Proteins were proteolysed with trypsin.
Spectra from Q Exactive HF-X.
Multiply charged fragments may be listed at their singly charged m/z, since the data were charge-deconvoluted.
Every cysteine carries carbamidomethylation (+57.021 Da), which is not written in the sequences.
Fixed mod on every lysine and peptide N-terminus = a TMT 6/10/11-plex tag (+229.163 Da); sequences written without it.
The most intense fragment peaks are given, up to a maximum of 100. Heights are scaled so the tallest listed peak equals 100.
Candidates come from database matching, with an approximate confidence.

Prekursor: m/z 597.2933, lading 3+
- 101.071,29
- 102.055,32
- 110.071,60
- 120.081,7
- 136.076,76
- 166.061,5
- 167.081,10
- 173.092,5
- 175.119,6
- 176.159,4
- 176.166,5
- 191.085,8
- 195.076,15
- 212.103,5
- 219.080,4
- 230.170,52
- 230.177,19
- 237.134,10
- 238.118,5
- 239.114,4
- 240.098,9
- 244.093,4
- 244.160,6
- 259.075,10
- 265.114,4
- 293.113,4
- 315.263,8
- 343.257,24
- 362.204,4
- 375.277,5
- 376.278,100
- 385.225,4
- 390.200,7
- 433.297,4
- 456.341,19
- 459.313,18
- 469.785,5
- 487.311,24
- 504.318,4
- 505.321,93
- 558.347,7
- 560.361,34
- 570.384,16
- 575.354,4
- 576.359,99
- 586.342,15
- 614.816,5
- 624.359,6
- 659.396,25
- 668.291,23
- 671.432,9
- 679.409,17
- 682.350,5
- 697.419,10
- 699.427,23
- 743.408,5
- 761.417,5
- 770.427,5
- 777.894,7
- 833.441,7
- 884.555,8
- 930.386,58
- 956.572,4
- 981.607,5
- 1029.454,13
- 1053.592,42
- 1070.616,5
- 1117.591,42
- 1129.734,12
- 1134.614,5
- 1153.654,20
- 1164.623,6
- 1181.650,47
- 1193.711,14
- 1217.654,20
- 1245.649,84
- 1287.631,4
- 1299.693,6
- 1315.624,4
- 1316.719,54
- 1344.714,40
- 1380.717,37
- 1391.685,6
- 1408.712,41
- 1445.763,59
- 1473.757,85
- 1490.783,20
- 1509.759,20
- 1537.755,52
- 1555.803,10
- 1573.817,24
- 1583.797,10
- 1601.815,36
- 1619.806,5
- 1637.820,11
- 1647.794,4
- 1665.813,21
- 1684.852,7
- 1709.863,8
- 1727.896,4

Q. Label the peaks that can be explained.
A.
  376.278 y1
  136.076 imm Y
  110.071 imm H
  930.386 b5
  230.170 intact tag
  560.361 y3-CH4SO
  668.291 b3
  459.313 y2-CH4SO
  1029.454 b6
  697.419 y4-CH4SO
  390.200 b1
  120.081 imm F
  624.359 y3
  761.417 y4
  743.408 y4-H2O
  362.204 a1

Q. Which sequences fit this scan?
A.
1. CYDFDVHTM(ox)K (very strong)

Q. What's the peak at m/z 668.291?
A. The m/z 668.291 peak is b3, meaning the first 3 residues (CYD), charge 1+.

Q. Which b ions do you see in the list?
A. b1, b3, b5 and b6.

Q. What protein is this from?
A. Cell division cycle protein 16 homolog (CDC16, Q13042), residues 544 to 553.

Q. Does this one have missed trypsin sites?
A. Count: 0.